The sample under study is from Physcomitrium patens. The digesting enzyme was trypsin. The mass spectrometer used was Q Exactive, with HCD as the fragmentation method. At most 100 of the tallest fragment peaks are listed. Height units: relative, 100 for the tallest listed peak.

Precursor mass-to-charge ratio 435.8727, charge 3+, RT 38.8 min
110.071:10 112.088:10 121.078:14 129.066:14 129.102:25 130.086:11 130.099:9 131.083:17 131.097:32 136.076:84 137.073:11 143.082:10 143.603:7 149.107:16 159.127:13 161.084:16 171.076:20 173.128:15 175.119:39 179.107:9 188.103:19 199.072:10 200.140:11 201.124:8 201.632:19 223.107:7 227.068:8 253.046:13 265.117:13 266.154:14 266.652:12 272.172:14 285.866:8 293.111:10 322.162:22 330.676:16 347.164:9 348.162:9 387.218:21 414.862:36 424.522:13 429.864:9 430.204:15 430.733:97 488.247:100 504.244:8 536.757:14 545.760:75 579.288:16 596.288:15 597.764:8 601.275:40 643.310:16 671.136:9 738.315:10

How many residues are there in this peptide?
Residue count: 11.

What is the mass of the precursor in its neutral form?
Take the m/z, subtract 1.00728, multiply what remains by 3, and you get 1304.596 Da.

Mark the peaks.
y(1) +R 175.12, y(3)^2 +AR 201.63, y(4)^2 +E 266.15, y(5)^2 +E 330.68, y(6)^2 +L 387.22, y(7)^2 +S 430.73, y(8)^2 +D 488.25, y(9)^2 +D 545.76, y(10)^2 +T 596.29, y(5)-NH3 643.31, y(5)-NH3^2 322.16, y(9)-H2O^2 536.76, b(2)-NH3 199.07, a(2) 188.10, internal-SL-CO 173.13, internal-SL 201.12, imm R-NH3 112.09

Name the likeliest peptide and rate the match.
NTDDSLEEARR
Confidence: 0.99
Close rivals: none

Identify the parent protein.
Uncharacterized protein (LOC112277609, A0A2K1IDB4), residues 187 to 197.